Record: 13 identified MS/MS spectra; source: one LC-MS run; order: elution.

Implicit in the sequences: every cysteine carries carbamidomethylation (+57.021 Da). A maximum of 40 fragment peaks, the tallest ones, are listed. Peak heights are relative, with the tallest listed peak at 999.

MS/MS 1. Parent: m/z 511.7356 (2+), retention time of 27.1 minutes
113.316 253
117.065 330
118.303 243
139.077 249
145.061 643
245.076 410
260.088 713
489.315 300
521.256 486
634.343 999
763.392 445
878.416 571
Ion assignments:
  117.065 a2
  145.061 b2
  245.076 internal-DE
  260.088 b3
  521.256 y5
  634.343 y6
  763.392 y7
  878.416 y8
Top hit: SGDELTDSAK
P(correct): 90%

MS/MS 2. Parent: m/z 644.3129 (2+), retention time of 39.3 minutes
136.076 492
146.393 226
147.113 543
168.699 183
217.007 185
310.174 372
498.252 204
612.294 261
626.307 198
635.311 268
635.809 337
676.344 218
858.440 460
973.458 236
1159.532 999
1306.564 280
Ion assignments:
  136.076 immonium Y
  147.113 y1
  310.174 y2
  498.252 y4
  612.294 y5
  635.311 p-H2O²⁺
  635.809 p-NH3²⁺
  858.440 y7
  973.458 y8
  1159.532 y10
Top hit: KGEDFVNSTYK
P(correct): 99%

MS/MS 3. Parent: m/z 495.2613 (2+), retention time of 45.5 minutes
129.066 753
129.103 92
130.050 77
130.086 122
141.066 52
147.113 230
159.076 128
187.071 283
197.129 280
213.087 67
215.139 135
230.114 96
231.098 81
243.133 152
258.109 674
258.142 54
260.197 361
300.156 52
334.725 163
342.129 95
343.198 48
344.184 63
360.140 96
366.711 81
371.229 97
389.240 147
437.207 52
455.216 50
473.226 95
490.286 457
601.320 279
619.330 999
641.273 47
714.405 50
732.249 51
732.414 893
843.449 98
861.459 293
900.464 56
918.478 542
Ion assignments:
  129.066 b2
  129.103 y1-H2O
  130.086 y1-NH3
  147.113 y1
  159.076 internal-GE-CO
  187.071 internal-GE
  213.087 internal-ET-H2O
  215.139 internal-EI-CO
  230.114 a3
  231.098 internal-ET
  243.133 internal-EI
  258.109 b3
  260.197 y2
  300.156 internal-GEI
  342.129 internal-ETE-H2O
  344.184 internal-IET
  360.140 internal-ETE
  366.711 y6²⁺
  371.229 y3-H2O
  389.240 y3
  473.226 internal-EIET
  490.286 y4
  601.320 y5-H2O
  619.330 y5
  714.405 y6-H2O
  732.414 y6
  843.449 y7-H2O
  861.459 y7
  900.464 y8-H2O
  918.478 y8
Top hit: AGEIETELK
P(correct): 99%

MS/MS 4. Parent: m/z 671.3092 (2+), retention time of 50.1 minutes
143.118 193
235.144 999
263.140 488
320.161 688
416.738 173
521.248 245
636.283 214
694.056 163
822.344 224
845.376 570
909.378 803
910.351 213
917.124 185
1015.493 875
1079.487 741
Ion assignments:
  235.144 a2
  263.140 b2
  320.161 b3
  521.248 y4
  636.283 y5
  822.344 y7
  845.376 y8-CH4SO
  909.378 y8
  1079.487 y10
Top hit: YVGLSADDAQM(ox)R
P(correct): 99%

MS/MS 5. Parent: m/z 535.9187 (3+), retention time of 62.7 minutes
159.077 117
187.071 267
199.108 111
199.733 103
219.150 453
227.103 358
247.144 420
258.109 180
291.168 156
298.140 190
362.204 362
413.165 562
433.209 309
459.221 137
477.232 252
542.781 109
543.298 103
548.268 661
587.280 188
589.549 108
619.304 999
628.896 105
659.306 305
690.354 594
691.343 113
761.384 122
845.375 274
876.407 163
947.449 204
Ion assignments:
  159.077 internal-AD-CO
  187.071 internal-AD
  199.108 internal-PE-CO
  219.150 a2
  227.103 internal-PE
  247.144 b2
  258.109 internal-ADA
  291.168 y3
  298.140 internal-PEA
  362.204 y4
  413.165 internal-ADPE
  433.209 b4
  459.221 y5-H2O
  477.232 y5
  548.268 y6
  587.280 y13²⁺
  619.304 y7
  659.306 b6
  690.354 y8
  761.384 y9
  845.375 b8
  876.407 y10
  947.449 y11
Top hit: VFADPEADAAAADAGSK
P(correct): 99%

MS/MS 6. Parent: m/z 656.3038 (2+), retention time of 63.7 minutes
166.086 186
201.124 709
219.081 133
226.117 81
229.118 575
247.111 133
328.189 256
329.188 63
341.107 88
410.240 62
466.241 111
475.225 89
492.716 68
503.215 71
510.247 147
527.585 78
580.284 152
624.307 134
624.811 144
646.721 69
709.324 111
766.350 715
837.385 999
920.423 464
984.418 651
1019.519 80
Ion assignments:
  201.124 a2
  219.081 internal-M(ox)A
  229.118 b2
  247.111 internal-VM(ox)
  328.189 b3
  466.241 y4
  475.225 b4
  492.716 y9²⁺
  580.284 y5
  624.307 p-CH4SO²⁺
  624.811 p-CH4SO²⁺ isotope
  709.324 y6
  766.350 y7
  837.385 y8
  920.423 y9-CH4SO
  984.418 y9
Top hit: DLVM(ox)AGENGSFR
P(correct): 99%

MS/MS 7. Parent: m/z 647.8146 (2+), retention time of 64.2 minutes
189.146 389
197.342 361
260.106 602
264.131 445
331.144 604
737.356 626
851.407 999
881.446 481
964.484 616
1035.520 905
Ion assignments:
  260.106 b2
  331.144 b3
  737.356 y6
  851.407 y7
  964.484 y8
  1035.520 y9
Top hit: VCALNFTENAR
P(correct): 90%

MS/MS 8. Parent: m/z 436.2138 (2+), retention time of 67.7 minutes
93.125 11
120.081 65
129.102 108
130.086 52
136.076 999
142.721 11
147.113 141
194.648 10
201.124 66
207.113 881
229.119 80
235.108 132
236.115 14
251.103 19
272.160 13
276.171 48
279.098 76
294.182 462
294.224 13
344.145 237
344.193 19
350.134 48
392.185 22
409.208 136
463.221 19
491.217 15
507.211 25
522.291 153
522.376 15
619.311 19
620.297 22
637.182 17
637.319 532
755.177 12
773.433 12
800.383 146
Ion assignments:
  120.081 immonium F
  129.102 y1-H2O
  130.086 y1-NH3
  136.076 immonium Y
  147.113 y1
  201.124 internal-DL-CO
  207.113 a2
  229.119 internal-DL
  235.108 b2
  251.103 internal-YD-CO
  276.171 y2-H2O
  279.098 internal-YD
  294.182 y2
  344.145 internal-DLD
  350.134 b3
  392.185 y3-NH3
  409.208 y3
  463.221 b4
  491.217 internal-DLDF
  507.211 internal-YDLD
  522.291 y4
  619.311 y5-H2O
  620.297 y5-NH3
  637.319 y5
  800.383 y6
Top hit: AYDLDFK
P(correct): 99%

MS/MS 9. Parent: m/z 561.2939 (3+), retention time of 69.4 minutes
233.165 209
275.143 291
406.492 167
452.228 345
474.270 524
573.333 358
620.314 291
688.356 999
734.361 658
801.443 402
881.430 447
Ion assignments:
  275.143 b6²⁺
  452.228 b5
  474.270 y5
  573.333 y6
  620.314 b7
  688.356 y7
  734.361 b8
  801.443 y8
  881.430 b9
Top hit: LHGGSPANFLDVGGNVK
P(correct): 99%

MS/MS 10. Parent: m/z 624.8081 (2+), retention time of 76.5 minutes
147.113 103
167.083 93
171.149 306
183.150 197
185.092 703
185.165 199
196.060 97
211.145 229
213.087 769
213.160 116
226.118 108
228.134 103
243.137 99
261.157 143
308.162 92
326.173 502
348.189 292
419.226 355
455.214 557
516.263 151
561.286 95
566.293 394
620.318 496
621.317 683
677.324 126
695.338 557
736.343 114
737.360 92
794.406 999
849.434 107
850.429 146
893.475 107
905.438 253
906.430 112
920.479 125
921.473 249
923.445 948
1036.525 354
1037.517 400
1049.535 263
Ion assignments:
  147.113 y1
  183.150 internal-PL-CO
  185.092 a2
  211.145 internal-PL
  213.087 b2
  243.137 internal-LE
  261.157 y2
  308.162 b3-H2O
  326.173 b3
  348.189 y3
  419.226 y4
  455.214 b4
  566.293 y5
  677.324 y6-H2O
  695.338 y6
  794.406 y7
  905.438 y8-H2O
  906.430 y8-NH3
  923.445 y8
  1036.525 y9
Top hit: DPLEVEFASNK
P(correct): 99%

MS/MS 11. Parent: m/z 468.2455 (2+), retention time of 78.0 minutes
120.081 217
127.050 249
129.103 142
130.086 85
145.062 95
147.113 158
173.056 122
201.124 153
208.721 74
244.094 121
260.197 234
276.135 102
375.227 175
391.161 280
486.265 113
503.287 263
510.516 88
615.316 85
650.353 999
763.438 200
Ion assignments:
  120.081 immonium F
  129.103 y1-H2O
  130.086 y1-NH3
  145.062 a2
  147.113 y1
  173.056 b2
  244.094 internal-QD
  260.197 y2
  276.135 internal-FQ
  375.227 y3
  391.161 internal-FQD
  503.287 y4
  650.353 y5
  763.438 y6
Top hit: GDIFQDLK
P(correct): 99%

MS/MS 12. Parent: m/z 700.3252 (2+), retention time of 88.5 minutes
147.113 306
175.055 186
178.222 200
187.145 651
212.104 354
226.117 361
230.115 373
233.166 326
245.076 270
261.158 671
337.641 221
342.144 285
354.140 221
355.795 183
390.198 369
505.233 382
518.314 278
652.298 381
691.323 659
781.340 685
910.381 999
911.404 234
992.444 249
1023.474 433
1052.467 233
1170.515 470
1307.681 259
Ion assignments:
  147.113 y1
  212.104 b2-H2O
  230.115 b2
  245.076 internal-DE
  261.158 y2
  390.198 y3
  505.233 y4
  652.298 y5
  691.323 p-H2O²⁺
  781.340 y6
  910.381 y7
  992.444 b8-H2O
  1023.474 y8
  1170.515 y9
Top hit: QTFLEEFDENK
P(correct): 99%

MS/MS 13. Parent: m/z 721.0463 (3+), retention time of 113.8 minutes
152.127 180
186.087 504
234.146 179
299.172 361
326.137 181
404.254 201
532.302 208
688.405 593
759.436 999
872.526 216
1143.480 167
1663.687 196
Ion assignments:
  186.087 b2
  234.146 y2
  299.172 b3
  404.254 y4
  532.302 y5
  688.405 y7
  759.436 y8
  872.526 y9
Top hit: ANLLQVDDFGDTIAGVQGLSK
P(correct): 90%

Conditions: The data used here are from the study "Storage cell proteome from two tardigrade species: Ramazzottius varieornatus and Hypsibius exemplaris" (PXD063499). Species listed for the study: Ramazzottius varieornatus and Hypsibius exemplaris. Sample conditions: material: storage cells; treatment: starved 48 h. Protease: trypsin. Fragmentation by HCD; spectra measured on Orbitrap Exploris 480.